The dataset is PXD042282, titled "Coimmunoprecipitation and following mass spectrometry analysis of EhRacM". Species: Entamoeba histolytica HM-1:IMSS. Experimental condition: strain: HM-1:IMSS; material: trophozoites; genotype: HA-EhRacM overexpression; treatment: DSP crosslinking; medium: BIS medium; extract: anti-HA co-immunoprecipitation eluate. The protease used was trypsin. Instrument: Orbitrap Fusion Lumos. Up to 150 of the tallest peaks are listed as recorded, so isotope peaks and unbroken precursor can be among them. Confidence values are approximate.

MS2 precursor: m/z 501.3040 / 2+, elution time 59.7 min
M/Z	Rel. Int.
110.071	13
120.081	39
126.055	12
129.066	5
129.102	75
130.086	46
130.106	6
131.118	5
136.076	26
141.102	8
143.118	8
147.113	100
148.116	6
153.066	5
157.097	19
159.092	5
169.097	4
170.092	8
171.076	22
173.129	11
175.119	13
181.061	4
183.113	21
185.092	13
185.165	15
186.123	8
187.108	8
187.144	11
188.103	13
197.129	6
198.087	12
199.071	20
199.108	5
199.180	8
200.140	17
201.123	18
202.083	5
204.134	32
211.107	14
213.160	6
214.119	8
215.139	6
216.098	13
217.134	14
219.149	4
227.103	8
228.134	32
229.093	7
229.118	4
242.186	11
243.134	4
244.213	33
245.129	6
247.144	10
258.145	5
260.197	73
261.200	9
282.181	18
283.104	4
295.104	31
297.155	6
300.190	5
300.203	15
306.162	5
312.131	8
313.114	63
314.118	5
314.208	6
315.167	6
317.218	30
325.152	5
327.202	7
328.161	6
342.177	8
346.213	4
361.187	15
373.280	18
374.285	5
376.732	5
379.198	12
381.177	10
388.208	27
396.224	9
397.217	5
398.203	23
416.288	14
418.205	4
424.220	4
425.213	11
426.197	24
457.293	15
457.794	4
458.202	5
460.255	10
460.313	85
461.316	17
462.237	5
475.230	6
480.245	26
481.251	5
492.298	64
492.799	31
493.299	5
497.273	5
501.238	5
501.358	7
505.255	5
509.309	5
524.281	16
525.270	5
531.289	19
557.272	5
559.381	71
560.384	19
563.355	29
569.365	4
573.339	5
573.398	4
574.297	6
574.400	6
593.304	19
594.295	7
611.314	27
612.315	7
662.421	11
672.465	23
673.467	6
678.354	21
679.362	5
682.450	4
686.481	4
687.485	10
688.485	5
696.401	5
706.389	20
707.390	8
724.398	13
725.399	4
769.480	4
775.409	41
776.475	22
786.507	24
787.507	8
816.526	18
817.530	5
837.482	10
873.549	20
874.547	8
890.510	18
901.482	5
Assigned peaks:
129.102	y1-H2O
130.086	y1-NH3
130.106	y1-H2O 13C
147.113	y1
148.116	y1 13C
188.103	a2
198.087	b2-H2O
199.071	b2-NH3
216.098	b2
242.186	y2-H2O
260.197	y2
261.200	y2 13C
282.181	internal LVS-H2O
297.155	internal SNL-H2O
300.190	internal LVS
312.131	b3-H2O
313.114	b3-NH3
314.118	b3-NH3 13C
314.208	internal SIL
315.167	internal SNL
327.202	internal NLV
373.280	y3
374.285	y3 13C
425.213	b4-H2O
426.197	b4-NH3
460.313	y4
461.316	y4 13C
492.298	parent-H2O++
492.799	parent-H2O++ 13C
493.299	parent-H2O++ 13C2
524.281	b5-H2O
525.270	b5-NH3
559.381	y5
560.384	y5 13C
611.314	b6-H2O
612.315	b6-H2O 13C
672.465	y6
673.467	y6 13C
724.398	b7-H2O
725.399	b7-H2O 13C
769.480	y7-NH3
786.507	y7
787.507	y7 13C
837.482	b8-H2O
Matches:
1. QSNLVSILK (99%)
Molecular formula: C44H80N12O14
Error: +1.7 ppm
Explained intensity: 45%
Cleavages seen: 7 of 8
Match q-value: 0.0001
Protein's organism: Entamoeba histolytica
Neutral mass: 1000.593 Da
Order not fixed by the main ion series: Q1-S2
Probable co-eluting peptide: LNNVFVIGK (2+, m/z 502.30): y2 204.134, b2 228.134, y3 317.218, b3 342.177, y4 416.288, y5 563.355, y6 662.421, y8 890.510